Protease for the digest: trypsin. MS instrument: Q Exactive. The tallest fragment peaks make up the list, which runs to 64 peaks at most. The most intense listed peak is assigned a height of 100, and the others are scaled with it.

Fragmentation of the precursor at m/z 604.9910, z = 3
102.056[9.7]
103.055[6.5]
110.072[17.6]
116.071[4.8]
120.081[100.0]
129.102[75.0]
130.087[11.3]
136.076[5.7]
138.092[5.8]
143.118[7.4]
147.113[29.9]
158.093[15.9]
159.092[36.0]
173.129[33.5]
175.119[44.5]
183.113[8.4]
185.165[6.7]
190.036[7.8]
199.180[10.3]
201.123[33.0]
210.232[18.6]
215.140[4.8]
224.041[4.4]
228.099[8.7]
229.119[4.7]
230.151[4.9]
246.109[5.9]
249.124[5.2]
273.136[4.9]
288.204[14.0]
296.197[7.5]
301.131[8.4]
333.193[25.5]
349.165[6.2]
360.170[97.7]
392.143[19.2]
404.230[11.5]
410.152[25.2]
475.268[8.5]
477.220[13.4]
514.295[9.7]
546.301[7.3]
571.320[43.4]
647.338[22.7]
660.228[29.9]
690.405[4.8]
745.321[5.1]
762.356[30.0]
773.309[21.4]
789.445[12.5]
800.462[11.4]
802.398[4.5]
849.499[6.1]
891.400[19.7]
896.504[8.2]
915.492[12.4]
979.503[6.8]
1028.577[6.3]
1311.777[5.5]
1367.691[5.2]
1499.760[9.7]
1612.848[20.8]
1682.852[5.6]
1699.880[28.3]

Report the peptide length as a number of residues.
Peptide length = 17 residues.

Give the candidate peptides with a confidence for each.
  LSLIRPADGNETAAAWK - secure

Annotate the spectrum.
y1-H2O 129.10
immonium W 159.09
a2 173.13
b2 201.12
y1 147.11
y16 1699.88
y2 333.19
y15 1612.85
y3 404.23
y1-NH3 130.09
immonium E 102.06
y14 1499.76
y4 475.27
b2-H2O 183.11
b3-H2O 296.20
y5 546.30
y16-NH3 1682.85

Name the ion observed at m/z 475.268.
The peak at m/z 475.268 comes from y4, that is, the last 4 residues (AAWK), charge 1+.

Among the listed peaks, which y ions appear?
y1, y2, y3, y4, y5, y14, y15 and y16.